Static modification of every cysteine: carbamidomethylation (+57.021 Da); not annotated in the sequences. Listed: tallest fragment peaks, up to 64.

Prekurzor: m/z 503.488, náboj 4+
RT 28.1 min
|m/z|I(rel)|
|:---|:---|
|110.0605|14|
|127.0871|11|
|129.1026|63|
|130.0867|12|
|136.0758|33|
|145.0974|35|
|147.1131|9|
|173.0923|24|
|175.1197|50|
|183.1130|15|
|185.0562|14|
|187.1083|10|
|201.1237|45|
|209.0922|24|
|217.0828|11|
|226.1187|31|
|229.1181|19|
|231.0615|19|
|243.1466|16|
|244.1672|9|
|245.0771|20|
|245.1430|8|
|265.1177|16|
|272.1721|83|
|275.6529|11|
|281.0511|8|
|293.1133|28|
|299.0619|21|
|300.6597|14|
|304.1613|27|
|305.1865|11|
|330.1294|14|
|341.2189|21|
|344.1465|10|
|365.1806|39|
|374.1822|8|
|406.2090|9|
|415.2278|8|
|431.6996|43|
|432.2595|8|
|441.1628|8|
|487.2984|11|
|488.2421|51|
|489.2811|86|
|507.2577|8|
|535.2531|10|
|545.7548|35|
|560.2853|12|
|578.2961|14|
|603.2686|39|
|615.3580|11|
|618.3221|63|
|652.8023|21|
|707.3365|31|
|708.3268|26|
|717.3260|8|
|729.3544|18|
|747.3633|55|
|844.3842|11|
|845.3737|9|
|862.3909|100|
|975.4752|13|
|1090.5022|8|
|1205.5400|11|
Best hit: ATNKYEVDDIDEEGKER
Reliability: confident, 99%
Modifications: none | Elemental formula: C83H131N23O35 | Theoretical neutral mass: 2009.9178 Da | Explained intensity: 72% | From protein: SAGA-associated factor 29 (SGF29, Q96ES7) | Taxon: Homo sapiens
Peak identities:
| m/z | ion |
|---|---|
| 175.1197 | y1 +R |
| 304.1613 | y2 +E |
| 432.2595 | y3 +K |
| 489.2811 | y4 +G |
| 245.1430 | y4^2+ |
| 618.3221 | y5 +E |
| 747.3633 | y6 +E |
| 374.1822 | y6^2+ |
| 862.3909 | y7 +D |
| 431.6996 | y7^2+ |
| 975.4752 | y8 +I |
| 488.2421 | y8^2+ |
| 1090.5022 | y9 +D |
| 545.7548 | y9^2+ |
| 1205.5400 | y10 +D |
| 603.2686 | y10^2+ |
| 652.8023 | y11^2+ +V |
| 717.3260 | y12^2+ +E |
| 173.0923 | b2 +AT |
| 415.2278 | b4 +NK |
| 578.2961 | b5 +Y |
| 707.3365 | b6 +E |
| 300.6597 | y5-18^2+ |
| 729.3544 | y6-18 |
| 365.1806 | y6-18^2+ |
| 844.3842 | y7-18 |
| 560.2853 | b5-18 |
| 145.0974 | a2 |
| 201.1237 | int EV-28 |
| 217.0828 | int DE-28 |
| 229.1181 | int EV |
| 231.0615 | int DD |
| 243.1466 | int NK |
| 245.0771 | int DE |
| 265.1177 | int YE-28 |
| 293.1133 | int YE |
| 330.1294 | int VDD |
| 344.1465 | int EVD |
| 406.2090 | int NKY |
| 507.2577 | int TNKY |
| 535.2531 | int NKYE |
| 136.0758 | Y immonium |

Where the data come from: Species sampled: Homo sapiens. How were the ions fragmented? By HCD.